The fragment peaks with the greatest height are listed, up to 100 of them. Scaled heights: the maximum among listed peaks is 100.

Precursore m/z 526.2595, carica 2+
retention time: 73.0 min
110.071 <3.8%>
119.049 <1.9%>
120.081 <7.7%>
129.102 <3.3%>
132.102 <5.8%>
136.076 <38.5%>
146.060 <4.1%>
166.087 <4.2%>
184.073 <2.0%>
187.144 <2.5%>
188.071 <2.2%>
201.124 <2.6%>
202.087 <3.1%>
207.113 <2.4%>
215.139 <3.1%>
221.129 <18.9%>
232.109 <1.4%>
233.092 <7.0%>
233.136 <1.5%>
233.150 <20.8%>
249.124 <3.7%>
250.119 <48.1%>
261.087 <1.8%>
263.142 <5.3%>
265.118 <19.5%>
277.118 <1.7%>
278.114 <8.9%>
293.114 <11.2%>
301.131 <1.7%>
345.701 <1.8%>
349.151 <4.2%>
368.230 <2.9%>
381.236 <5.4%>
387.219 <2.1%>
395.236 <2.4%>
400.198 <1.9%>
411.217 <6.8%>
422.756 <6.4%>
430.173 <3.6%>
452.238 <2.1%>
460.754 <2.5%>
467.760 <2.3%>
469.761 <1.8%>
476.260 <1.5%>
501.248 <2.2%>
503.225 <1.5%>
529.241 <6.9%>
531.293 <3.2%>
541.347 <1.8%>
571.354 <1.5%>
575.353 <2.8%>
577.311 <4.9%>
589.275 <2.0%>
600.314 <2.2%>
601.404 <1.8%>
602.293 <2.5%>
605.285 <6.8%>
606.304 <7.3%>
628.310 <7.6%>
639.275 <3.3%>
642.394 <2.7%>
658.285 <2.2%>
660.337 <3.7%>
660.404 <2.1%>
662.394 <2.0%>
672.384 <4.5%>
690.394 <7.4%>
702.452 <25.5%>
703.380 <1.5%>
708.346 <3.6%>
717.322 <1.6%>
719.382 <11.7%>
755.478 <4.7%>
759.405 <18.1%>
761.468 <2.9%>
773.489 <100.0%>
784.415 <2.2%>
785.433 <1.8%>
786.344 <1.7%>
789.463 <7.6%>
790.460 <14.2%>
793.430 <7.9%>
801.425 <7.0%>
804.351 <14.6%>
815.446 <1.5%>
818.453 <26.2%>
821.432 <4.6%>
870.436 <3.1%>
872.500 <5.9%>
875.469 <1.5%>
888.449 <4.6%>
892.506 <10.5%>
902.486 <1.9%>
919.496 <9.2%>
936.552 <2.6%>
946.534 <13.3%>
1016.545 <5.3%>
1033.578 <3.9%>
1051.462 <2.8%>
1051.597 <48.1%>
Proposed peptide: YEVEYHVL
Confidence: almost certain, 99%
Share of listed intensity explained: 15%; Bond coverage: 6 of 7
Peak identities: 110.071 imm H; 132.102 y1+; 136.076 imm Y; 265.118 a2+; 293.114 b2+; 368.230 y3+; 531.293 y4+; 660.337 y5+; 759.405 y6+; 870.436 y7-H2O+; 888.449 y7+
Probably mixed in: NYATRIVTL, charge 2, m/z 525.80; its peaks: 233.150 y2+; 278.114 b2+; 349.151 b3+; 601.404 y5+; 606.304 b5+; 702.452 y6+; 719.382 b6+; 773.489 y7+; 818.453 b7+; 919.496 b8+; 936.552 y8+

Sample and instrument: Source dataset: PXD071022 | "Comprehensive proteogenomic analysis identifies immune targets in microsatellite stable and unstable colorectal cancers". The sample is from Homo sapiens. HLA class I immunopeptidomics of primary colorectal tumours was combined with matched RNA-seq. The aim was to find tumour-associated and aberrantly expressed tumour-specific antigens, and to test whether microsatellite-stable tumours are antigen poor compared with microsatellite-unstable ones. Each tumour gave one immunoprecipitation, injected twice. Sample details: material: primary tumor tissue (large intestine); clinical group: colorectal adenocarcinoma; extract: HLA class I peptides (W6/32 immunoprecipitation). Proteolytic digestion was not part of the sample preparation. Instrument of acquisition: Orbitrap Ascend.